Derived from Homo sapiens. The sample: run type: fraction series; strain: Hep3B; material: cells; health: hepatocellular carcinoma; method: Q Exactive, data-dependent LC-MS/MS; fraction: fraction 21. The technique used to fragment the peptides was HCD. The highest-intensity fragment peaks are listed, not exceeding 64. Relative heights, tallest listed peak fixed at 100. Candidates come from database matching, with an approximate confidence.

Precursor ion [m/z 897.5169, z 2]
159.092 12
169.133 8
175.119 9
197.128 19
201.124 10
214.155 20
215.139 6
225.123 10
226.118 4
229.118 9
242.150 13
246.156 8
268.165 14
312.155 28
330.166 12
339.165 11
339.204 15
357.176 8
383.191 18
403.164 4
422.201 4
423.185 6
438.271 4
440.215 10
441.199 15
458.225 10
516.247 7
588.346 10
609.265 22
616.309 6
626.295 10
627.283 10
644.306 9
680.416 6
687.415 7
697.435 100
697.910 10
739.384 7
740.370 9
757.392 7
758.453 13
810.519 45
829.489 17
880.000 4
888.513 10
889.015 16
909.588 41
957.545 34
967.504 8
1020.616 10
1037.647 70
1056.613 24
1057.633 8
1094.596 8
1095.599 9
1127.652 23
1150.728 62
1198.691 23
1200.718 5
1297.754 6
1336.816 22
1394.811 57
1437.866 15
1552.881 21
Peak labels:
| m/z | ion |
|---|---|
| 175.12 | y1 +R |
| 246.16 | y2 +A |
| 697.44 | y6 |
| 810.52 | y7 +I |
| 909.59 | y8 +V |
| 1037.65 | y9 +Q |
| 1150.73 | y10 +L |
| 1336.82 | y11 +W |
| 1437.87 | y12 +T |
| 1552.88 | y13 +D |
| 242.15 | b2 +QI |
| 357.18 | b3 +D |
| 458.23 | b4 +T |
| 644.31 | b5 +W |
| 757.39 | b6 +L |
| 680.42 | y6-NH3 |
| 1020.62 | y9-NH3 |
| 225.12 | b2-NH3 |
| 339.17 | b3-H2O |
| 440.22 | b4-H2O |
| 441.20 | b4-NH3 |
| 626.30 | b5-H2O |
| 627.28 | b5-NH3 |
| 739.38 | b6-H2O |
| 740.37 | b6-NH3 |
| 214.16 | a2 |
| 616.31 | a5 |
| 888.51 | precursor-H2O 2+ |
| 201.12 | ID-CO internal |
| 226.12 | PQ internal |
| 229.12 | ID internal |
| 312.16 | IDT-H2O internal |
| 330.17 | IDT internal |
| 339.20 | IPQ internal |
| 403.16 | DTW internal |
| 438.27 | QVIP internal |
| 516.25 | IDTW internal |
| 159.09 | immonium W |
| 889.02 | precursor-H2O 2+ iso1 |
Assignment: QIDTWLQVIPQLIAR (confidence 99%)
Modified residues: none
Precursor error: -0.4 ppm
Matched intensity: 66%
Cleavages seen: 10 of 14
Protein: Serine/threonine-protein kinase mTOR (MTOR, P42345)
Residues: 1931-1945
Protein's organism: Homo sapiens